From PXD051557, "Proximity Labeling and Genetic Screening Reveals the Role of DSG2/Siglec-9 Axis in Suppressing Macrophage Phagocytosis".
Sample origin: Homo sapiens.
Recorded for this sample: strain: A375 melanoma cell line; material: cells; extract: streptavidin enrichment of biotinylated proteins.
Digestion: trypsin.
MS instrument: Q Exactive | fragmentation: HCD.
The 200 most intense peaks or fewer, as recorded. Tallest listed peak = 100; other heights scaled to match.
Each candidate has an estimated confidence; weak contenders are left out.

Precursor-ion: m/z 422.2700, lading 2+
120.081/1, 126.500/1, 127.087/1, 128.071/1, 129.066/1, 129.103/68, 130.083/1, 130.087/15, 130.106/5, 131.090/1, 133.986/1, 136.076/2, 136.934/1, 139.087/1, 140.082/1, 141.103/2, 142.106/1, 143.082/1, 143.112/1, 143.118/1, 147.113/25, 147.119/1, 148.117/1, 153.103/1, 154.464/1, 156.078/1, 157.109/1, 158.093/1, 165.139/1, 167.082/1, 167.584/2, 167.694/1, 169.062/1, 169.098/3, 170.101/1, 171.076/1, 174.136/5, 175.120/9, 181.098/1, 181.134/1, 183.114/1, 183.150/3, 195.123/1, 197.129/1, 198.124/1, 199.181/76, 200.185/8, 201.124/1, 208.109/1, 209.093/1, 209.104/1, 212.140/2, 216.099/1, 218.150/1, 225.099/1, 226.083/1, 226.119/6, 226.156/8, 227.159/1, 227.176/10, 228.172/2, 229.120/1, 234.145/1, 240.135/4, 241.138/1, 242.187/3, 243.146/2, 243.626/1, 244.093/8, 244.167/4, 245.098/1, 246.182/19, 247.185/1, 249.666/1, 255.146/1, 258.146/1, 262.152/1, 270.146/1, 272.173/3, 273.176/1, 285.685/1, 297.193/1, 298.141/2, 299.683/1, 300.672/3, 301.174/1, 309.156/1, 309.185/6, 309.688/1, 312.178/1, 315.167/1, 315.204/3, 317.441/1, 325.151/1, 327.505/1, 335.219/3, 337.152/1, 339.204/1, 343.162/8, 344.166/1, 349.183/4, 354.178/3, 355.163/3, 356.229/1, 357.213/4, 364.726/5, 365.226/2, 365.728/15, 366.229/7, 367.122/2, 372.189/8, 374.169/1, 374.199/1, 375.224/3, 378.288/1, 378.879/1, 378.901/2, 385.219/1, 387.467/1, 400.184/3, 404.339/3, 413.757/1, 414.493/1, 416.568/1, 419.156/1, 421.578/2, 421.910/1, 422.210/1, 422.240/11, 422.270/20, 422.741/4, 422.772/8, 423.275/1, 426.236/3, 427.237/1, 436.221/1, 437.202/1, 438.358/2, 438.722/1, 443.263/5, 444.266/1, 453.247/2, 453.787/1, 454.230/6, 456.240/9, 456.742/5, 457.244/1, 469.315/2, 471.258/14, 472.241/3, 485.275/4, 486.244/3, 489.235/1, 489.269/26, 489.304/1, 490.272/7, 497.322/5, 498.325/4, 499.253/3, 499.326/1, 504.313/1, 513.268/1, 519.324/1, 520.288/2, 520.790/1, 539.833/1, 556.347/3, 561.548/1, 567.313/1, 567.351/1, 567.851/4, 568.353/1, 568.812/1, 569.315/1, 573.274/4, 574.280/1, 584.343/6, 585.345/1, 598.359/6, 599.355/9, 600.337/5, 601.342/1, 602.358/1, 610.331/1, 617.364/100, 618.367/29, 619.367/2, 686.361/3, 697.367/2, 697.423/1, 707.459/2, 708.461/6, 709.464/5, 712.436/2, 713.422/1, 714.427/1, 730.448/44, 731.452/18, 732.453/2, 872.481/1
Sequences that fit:
#1 IIKNEVK, firm, 99%
Modified residues: none
Intensity explained: 71%
Bond coverage: 6 of 6
Source protein: Large ribosomal subunit protein eL14 (RPL14, P50914)
Residues: 122-128
Precursor neutral mass: 842.525 Da
Residues the ladder does not order: none
Peak assignments:
- y5, 617.364
- a2, 199.181
- y1-H2O, 129.103
- y6, 730.448
- y5 13C, 618.367
- y4, 489.269
- y1, 147.113
- precursor++, 422.270
- y2, 246.182
- y6 13C, 731.452
- y1-NH3, 130.087
- y6++, 365.728
- y4-H2O, 471.258
- b2, 227.176
- y5-H2O, 599.355
- b4-H2O++, 226.156
- precursor++ 13C, 422.772
- NE internal, 244.093
- NEV internal, 343.162
- KNE internal, 372.189
- a2 13C, 200.185
- y4 13C, 490.272
- y6++ 13C, 366.229
- y5++, 309.185
- b5, 598.359
- y1-H2O 13C, 130.106
- y5-NH3, 600.337
- y3-H2O, 357.213
- IKNE internal, 485.275
- KNE-H2O internal, 354.178
- y3, 375.224
- y5-NH3++, 300.672
- IK internal, 242.187
- y4-NH3, 472.241
- KN internal, 243.146
- y2-H2O, 228.172
- y6-H2O, 712.436
- b4, 469.315
- y5 13C2, 619.367
- y6 13C2, 732.453
- b6, 697.423
- EV-CO internal, 201.124
- NEV-H2O internal, 325.151
- y5-NH3 13C, 601.342
- y1 13C, 148.117
- y6-NH3, 713.422
- b5++, 299.683
- precursor++ 13C2, 423.275
- y2 13C, 247.185
- y5++ 13C, 309.688
- NEV internal 13C, 344.166
- y5-NH3++ 13C, 301.174
- IKN internal, 356.229
- y6-NH3 13C, 714.427
- NE-H2O internal, 226.083
- precursor-NH3++, 413.757
- EV internal, 229.120
- NE-CO internal, 216.099
- NE internal 13C, 245.098
- y1-NH3 13C, 131.090